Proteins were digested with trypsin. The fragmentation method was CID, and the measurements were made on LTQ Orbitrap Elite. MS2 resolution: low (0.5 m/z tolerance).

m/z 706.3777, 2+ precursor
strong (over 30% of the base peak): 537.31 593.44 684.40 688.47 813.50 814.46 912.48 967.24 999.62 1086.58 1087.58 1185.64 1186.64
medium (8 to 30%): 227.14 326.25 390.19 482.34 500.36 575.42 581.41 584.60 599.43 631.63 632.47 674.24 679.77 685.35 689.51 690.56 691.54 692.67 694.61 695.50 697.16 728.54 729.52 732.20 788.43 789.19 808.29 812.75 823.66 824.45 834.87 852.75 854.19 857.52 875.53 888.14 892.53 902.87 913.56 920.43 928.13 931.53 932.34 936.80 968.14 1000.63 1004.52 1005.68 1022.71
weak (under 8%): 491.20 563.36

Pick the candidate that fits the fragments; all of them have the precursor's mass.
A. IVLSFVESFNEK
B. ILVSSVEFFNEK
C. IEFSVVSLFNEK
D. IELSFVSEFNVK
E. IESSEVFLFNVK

The answer is ILVSSVEFFNEK, option B. b and y ions matched to peaks: 10 for A, 16 for B, 4 for C, 1 for D and 0 for E.

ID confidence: 0.99
Ions assigned:
y(6) 813.50
y(9) 1086.58
y(10) 1185.64
y(5) 684.40
y(10) 2+ 593.44
y(7) 912.48
y(8) 999.62
y(10) isotope 1186.64
y(6) isotope 814.46
y(4) 537.31
y(9) isotope 1087.58
b(6) 599.43
y(5) isotope 685.35
y(3) 390.19
b(2) 227.14
b(6)-H2O 581.41
y(7) isotope 913.56
b(5)-H2O 482.34
b(7) 728.54
b(3) 326.25
b(9)-H2O 1004.52
b(9) 1022.71
b(8) 875.53
y(8) isotope 1000.63
b(8)-H2O 857.52
b(7) isotope 729.52
b(5) 500.36
b(9)-H2O isotope 1005.68
y(8)-H2O 2+ 491.20